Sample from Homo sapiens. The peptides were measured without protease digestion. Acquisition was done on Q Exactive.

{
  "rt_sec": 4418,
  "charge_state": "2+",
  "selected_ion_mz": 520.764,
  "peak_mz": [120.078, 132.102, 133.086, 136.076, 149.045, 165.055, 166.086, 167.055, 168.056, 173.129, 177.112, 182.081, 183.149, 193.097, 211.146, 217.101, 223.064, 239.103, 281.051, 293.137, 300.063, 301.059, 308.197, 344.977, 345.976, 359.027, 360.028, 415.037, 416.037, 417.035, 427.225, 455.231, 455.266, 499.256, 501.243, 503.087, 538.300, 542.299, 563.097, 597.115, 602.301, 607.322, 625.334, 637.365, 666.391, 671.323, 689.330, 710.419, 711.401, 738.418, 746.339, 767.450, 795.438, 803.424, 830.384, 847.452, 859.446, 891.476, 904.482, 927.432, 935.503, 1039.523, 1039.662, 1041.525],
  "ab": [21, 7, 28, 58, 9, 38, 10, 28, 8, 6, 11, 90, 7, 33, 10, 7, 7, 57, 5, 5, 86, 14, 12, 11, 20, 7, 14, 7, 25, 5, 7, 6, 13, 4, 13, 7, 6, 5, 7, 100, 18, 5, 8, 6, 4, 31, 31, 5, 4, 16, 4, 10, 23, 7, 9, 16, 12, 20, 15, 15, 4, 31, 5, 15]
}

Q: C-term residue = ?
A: Residue: tyrosine (Y).

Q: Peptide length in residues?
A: Peptide length = 9 residues.

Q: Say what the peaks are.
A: 120.078 = imm F, 136.076 = imm Y, 182.081 = y1+, 217.101 = a2+, 239.103 = y2+, 308.197 = PPL internal, 455.231 = b4+, 455.266 = PPLF internal, 538.300 = b5-CH4SO+, 542.299 = PPLFS internal, 602.301 = b5+, 625.334 = b6-CH4SO+, 671.323 = b6-H2O+, 689.330 = b6+, 738.418 = b7-CH4SO+, 795.438 = b8-CH4SO+, 859.446 = b8+

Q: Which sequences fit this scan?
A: M(+15.99)PPLFSLGY
Assignment confidence: secure

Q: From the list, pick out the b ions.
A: b4, b5, b6 and b8.